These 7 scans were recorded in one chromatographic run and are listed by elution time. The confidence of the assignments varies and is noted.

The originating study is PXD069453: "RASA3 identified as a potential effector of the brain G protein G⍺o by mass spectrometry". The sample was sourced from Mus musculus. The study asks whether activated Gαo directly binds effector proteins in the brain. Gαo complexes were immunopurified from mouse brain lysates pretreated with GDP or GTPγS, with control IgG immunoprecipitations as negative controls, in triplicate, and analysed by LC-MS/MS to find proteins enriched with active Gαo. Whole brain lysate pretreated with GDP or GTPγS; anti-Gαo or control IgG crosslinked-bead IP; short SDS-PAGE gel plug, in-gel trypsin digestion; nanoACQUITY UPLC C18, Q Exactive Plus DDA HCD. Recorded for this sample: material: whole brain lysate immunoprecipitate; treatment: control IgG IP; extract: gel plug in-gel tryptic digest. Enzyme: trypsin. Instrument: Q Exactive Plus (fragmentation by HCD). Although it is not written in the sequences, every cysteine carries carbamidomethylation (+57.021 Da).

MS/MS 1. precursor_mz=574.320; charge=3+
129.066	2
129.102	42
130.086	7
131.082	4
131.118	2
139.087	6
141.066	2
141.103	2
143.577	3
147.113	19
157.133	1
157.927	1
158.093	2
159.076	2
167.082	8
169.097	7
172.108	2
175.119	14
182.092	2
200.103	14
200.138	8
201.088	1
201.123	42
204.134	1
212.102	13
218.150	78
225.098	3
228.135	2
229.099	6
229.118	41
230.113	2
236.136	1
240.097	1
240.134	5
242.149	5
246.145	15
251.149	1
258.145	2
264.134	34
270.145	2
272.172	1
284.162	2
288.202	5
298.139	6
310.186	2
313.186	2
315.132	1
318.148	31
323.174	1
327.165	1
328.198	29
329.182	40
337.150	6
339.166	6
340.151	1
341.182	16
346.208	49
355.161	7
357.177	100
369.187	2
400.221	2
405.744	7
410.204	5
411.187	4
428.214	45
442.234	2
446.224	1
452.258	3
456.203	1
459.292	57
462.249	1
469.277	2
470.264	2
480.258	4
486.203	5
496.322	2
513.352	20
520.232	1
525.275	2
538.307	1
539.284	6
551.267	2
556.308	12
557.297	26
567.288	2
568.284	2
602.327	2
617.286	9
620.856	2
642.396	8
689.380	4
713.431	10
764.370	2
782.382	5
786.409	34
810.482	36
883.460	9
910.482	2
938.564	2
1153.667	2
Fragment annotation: 175.119 y1 +R; 513.352 y4 +PIK; 642.396 y5 +E; 713.431 y6 +A; 810.482 y7 +P; 405.744 y7^2; 938.564 y8 +K; 1153.667 y10 +SQ; 620.856 y11^2 +S; 689.380 y12^2 +H; 159.076 b2 +GT; 230.113 b3 +A; 480.258 b5 +LH; 567.288 b6 +S; 782.382 b8 +SQ; 910.482 b9 +K; 158.093 y1-NH3; 200.138 y3-NH3^2; 496.322 y4-NH3; 313.186 y5-NH3^2; 141.066 b2-H2O; 212.102 b3-H2O; 462.249 b5-H2O; 764.370 b8-H2O; 131.082 a2; 452.258 a5
Proposed peptide: GTALHSSQKPAEPIKR at M+1
Certainty: highly likely
Share of listed intensity explained: 15%
Species: Mus musculus

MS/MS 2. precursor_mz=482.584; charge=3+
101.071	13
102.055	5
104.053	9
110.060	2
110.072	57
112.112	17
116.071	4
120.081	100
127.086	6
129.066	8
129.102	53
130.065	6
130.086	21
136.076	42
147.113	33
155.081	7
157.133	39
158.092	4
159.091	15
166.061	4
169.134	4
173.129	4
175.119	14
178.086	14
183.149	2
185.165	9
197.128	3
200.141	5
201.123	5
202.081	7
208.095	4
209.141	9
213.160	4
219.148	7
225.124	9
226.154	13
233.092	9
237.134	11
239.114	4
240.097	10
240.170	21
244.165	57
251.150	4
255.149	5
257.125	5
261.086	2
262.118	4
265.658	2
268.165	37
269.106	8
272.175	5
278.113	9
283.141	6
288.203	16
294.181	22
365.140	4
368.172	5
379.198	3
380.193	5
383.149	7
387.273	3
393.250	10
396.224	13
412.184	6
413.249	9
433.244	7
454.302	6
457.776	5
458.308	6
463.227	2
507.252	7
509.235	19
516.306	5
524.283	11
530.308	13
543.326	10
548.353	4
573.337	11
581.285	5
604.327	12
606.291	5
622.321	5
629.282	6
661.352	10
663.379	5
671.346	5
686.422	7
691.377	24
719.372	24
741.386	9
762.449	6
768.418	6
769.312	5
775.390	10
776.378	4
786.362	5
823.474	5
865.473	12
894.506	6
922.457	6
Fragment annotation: 147.113 y1 +K; 294.181 y2 +F; 393.250 y3 +V; 197.128 y3^2; 530.308 y4 +H; 265.658 y4^2; 661.352 y5 +M; 775.390 y6 +N; 922.457 y7 +F; 268.165 b2 +[Delta:H(2)C(2)]-LQ; 396.224 b3 +Q; 524.283 b4 +Q; 671.346 b5 +F; 129.102 y1-H2O; 130.086 y1-NH3; 581.285 y9-NH3^2; 379.198 b3-NH3; 507.252 b4-NH3; 112.112 a1; 240.170 a2; 383.149 int(NMH); 101.071 imm Q; 104.053 imm M; 110.072 imm H; 120.081 imm F
Proposed peptide: [Delta:H(2)C(2)]-LQQQFNMHVFK
Certainty: highly likely
Share of listed intensity explained: 43%
Species: Mus musculus

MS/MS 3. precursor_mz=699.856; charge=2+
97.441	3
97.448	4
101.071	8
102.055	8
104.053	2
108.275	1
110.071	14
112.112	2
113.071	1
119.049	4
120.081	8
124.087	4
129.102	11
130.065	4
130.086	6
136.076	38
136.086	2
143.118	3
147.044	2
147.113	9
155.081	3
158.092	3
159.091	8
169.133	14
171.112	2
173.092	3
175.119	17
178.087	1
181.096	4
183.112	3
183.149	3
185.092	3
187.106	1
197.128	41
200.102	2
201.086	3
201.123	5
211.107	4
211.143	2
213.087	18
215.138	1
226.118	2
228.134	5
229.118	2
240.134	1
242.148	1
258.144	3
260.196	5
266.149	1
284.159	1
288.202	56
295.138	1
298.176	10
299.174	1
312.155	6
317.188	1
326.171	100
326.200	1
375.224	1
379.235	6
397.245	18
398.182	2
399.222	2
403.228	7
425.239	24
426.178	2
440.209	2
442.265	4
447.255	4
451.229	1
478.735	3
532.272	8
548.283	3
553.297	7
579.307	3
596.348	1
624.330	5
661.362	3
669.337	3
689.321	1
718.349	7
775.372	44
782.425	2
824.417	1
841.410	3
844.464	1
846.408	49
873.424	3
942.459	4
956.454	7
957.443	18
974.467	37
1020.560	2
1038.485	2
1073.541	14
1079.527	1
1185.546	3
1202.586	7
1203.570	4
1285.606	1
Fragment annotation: 175.119 y1 +R; 288.202 y2 +L; 403.228 y3 +D; 532.272 y4 +E; 718.349 y5 +W; 775.372 y6 +G; 846.408 y7 +A; 974.467 y8 +Q; 1073.541 y9 +V; 1202.586 y10 +E; 197.128 b2 +[Delta:H(2)C(2)]-LG; 326.171 b3 +E; 425.239 b4 +V; 553.297 b5 +Q; 624.330 b6 +A; 158.092 y1-NH3; 956.454 y8-H2O; 957.443 y8-NH3; 478.735 y8-H2O^2; 1185.546 y10-NH3; 112.112 a1; 169.133 a2; 298.176 a3; 397.245 a4; 200.102 int(QA); 201.123 int(EV-CO); 211.107 int(EV-H2O); 228.134 int(VQ); 229.118 int(EV); 101.071 imm Q; 102.055 imm E; 159.091 imm W
Proposed peptide: [Delta:H(2)C(2)]-LGEVQAGWEDLR
Certainty: highly likely
Share of listed intensity explained: 68%
Species: Mus musculus

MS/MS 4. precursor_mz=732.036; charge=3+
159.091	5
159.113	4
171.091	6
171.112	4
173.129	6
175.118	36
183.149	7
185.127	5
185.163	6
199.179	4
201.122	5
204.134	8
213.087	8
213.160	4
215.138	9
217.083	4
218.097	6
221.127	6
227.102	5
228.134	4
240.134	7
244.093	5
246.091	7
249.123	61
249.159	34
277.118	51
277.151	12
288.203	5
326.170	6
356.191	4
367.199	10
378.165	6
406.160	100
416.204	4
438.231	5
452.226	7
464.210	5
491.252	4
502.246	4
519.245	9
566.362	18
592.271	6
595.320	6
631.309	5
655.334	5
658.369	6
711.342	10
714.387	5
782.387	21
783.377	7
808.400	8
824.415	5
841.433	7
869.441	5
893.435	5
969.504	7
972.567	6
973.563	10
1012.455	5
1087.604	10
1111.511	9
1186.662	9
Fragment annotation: 204.134 y2 +GK; 367.199 y3 +Y; 438.231 y4 +A; 711.342 y6 +SW; 782.387 y7 +A; 1111.511 y10 +SNQ; 841.433 b8; 969.504 b9 +Q; 240.134 b2-H2O; 595.320 b6-H2O; 824.415 b8-NH3; 869.441 b16-H2O^2; 159.091 imm W
Proposed peptide: EKGQGLLDQISNQASWAYGK at M+1
Certainty: highly likely
Share of listed intensity explained: 16%
Species: Mus musculus

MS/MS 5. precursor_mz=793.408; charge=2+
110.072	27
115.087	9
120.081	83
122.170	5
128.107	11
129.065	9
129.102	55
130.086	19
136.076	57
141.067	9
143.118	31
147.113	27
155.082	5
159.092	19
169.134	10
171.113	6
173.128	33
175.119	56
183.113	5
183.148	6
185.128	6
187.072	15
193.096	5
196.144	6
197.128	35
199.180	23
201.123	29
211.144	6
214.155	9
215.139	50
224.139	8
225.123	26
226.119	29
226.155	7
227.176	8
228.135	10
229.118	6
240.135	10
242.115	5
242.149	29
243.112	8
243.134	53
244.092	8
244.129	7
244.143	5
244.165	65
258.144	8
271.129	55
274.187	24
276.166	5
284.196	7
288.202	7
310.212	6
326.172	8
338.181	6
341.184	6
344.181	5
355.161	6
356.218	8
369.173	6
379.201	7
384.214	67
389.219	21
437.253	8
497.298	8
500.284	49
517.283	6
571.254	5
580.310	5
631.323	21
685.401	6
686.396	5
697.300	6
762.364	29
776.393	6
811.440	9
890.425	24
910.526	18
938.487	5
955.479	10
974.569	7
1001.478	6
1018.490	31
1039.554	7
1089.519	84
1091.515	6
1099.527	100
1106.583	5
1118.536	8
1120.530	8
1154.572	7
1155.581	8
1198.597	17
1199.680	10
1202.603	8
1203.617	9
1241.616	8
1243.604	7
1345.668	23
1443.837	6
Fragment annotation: 175.119 y1 +R; 274.187 y2 +V; 500.284 y4 +PE; 631.323 y5 +M; 762.364 y6 +M; 890.425 y7 +Q; 1018.490 y8 +Q; 1089.519 y9 +A; 1202.603 y10 +I; 271.129 b2 +[Acetyl]-LD; 384.214 b3 +L; 497.298 b4 +I; 128.107 a1; 243.134 a2; 356.218 a3; 326.172 int(PEV)
Proposed peptide: [Acetyl]-LDLIAQQMMPEVR
Certainty: highly likely
Share of listed intensity explained: 30%
Species: Mus musculus

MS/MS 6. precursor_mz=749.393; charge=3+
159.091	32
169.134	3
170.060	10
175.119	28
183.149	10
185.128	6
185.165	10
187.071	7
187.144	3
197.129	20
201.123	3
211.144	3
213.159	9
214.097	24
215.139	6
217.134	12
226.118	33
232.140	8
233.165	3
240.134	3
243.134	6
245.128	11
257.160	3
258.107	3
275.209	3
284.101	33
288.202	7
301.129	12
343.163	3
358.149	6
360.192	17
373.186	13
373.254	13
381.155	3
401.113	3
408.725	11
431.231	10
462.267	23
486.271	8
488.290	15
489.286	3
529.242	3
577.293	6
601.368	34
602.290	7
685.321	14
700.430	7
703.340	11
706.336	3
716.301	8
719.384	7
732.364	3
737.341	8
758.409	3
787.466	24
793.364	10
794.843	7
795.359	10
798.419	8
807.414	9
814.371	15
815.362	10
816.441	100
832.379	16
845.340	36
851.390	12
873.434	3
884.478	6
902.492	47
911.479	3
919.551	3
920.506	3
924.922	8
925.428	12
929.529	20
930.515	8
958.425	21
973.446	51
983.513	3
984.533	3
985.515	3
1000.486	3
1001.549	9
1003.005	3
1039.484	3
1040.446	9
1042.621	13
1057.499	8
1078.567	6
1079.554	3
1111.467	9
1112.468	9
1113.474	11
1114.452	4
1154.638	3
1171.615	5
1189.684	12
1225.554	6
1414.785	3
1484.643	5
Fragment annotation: 175.119 y1 +R; 288.202 y2 +I; 719.384 y6; 816.441 y7 +P; 408.725 y7^2; 929.529 y8 +I; 1042.621 y9 +I; 1189.684 y10 +F; 1414.785 y12 +PQ; 197.129 b2 +[Delta:H(2)C(2)]-LG; 360.192 b3 +Y; 431.231 b4 +A; 602.290 b6 +GN; 703.340 b7 +T; 832.379 b8 +E; 1057.499 b10 +PQ; 798.419 y7-H2O; 685.321 b7-H2O; 814.371 b8-H2O; 815.362 b8-NH3; 1039.484 b10-H2O; 169.134 a2; 373.186 int(PQF); 486.271 int(PQFI); 529.242 int(PSCIA)
Proposed peptide: [Delta:H(2)C(2)]-LGYAGNTEPQFIIPSCIAIR
Certainty: highly likely
Share of listed intensity explained: 33%
Species: Mus musculus

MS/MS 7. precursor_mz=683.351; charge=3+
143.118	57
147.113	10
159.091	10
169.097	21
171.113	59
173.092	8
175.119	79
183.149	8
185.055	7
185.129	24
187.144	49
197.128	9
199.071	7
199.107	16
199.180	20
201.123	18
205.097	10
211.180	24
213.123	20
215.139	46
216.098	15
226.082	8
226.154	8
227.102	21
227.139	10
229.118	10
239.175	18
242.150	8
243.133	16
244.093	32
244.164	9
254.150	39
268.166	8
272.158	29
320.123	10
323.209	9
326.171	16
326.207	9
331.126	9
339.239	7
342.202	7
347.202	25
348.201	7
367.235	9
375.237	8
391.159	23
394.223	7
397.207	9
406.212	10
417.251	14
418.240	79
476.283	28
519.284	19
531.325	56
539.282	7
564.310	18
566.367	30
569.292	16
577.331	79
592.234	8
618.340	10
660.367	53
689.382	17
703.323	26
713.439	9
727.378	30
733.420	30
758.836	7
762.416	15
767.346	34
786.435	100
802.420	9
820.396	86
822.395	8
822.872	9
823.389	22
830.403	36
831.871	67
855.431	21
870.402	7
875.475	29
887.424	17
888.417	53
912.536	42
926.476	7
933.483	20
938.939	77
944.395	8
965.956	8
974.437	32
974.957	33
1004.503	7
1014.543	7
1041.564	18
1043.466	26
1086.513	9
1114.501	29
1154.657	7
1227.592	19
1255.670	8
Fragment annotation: 147.113 y1 +K; 618.340 y6; 689.382 y7 +A; 786.435 y8 +P; 1014.543 y10 +DL; 239.175 b2 +[Delta:H(2)C(2)]-LV; 326.207 b3 +S; 569.292 b5 +QD; 830.403 b7 +NF; 887.424 b8 +G; 870.402 b8-NH3; 211.180 a2
Proposed peptide: [Delta:H(2)C(2)]-LVSQDNFGFDLPAVEAATK
Certainty: about even